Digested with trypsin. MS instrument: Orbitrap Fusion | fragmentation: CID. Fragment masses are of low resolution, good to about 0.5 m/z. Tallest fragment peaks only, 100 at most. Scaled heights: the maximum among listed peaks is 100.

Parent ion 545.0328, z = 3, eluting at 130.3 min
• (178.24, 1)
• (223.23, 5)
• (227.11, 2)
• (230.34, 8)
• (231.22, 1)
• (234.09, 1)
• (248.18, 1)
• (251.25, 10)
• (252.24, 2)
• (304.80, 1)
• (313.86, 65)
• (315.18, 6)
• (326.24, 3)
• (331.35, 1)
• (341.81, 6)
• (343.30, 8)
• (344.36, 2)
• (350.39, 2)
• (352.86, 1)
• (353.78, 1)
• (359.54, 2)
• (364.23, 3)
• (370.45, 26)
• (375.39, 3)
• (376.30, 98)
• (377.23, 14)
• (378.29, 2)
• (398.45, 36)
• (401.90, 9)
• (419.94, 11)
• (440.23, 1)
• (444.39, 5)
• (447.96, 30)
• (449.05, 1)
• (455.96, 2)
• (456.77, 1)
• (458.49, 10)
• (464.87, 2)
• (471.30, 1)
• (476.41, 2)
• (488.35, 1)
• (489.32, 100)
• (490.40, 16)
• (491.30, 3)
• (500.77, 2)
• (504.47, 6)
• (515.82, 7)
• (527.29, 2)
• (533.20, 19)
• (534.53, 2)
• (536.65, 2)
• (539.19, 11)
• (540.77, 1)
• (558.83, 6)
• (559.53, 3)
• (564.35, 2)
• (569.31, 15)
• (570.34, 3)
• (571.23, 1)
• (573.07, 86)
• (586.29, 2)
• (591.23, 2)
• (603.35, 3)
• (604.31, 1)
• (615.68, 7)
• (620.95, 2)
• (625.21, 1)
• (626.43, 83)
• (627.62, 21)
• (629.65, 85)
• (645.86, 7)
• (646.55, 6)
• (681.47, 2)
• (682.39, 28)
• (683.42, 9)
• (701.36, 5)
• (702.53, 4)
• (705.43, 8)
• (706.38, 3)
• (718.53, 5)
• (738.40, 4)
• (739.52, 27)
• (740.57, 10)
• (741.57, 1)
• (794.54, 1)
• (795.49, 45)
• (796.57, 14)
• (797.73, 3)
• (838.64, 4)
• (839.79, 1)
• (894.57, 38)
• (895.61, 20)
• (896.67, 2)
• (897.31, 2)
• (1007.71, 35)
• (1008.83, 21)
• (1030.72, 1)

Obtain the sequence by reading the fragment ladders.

Precursor: m/z 545.0328; charge: 3+; neutral mass: 1632.077 Da.

y series, read from the C-terminus, beginning at water plus a proton (19.018):
y1 376.30: +357.28 = K(+229.16)
y2 489.32: +113.02 = L/I
y3 626.43: +137.11 = H
y4 739.52: +113.09 = L/I
y5 838.64: +99.12 = V
Delta (MH+ - last y): 794.44 = a gap that this step does not resolve

The b series is read from the N-terminus and starts from a proton (1.007):
b1 343.30: +342.29 = L/I with the terminal +229.16
b3 569.31: +226.01 = maybe E + P, or L/I + L/I; order not shown
b4 682.39: +113.08 = L/I
b5 795.49: +113.10 = L/I
b6 894.57: +99.08 = V
b7 1007.71: +113.14 = L/I
End of the b ladder to MH+ - H2O: 607.36 = a gap that this step does not resolve

Reading, N- to C-terminus: (+229.16)-L[226.01 Da]LLVLHLK(+229.16) (unresolved stretches are given as masses). I and L are not distinguished.

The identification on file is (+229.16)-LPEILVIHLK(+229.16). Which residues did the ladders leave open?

- PE: calculated 226.095, observed 226.01
Its calculated mass is 1632.074 Da, and the precursor gives 1632.077.

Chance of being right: 99%
Peak assignments:
  489.32 y2
  376.30 y1
  573.07 b8++
  629.65 b9++
  626.43 y3
  313.86 y3++
  795.49 b5
  894.57 b6
  398.45 b5++
  1007.71 b7
  447.96 b6++
  682.39 b4
  739.52 y4
  370.45 y4++
  1008.83 b7 isotope
  627.62 y3 isotope
  895.61 b6 isotope
  533.20 y7++
  490.40 y2 isotope
  569.31 b3
  377.23 y1 isotope
  796.57 b5 isotope
  539.19 parent-H2O+++
  419.94 y5++
  740.57 y4 isotope
  683.42 b4 isotope
  343.30 b1
  645.86 y9++
  504.47 b7++
  315.18 a1
  838.64 y5
  570.34 b3 isotope
  839.79 y5 isotope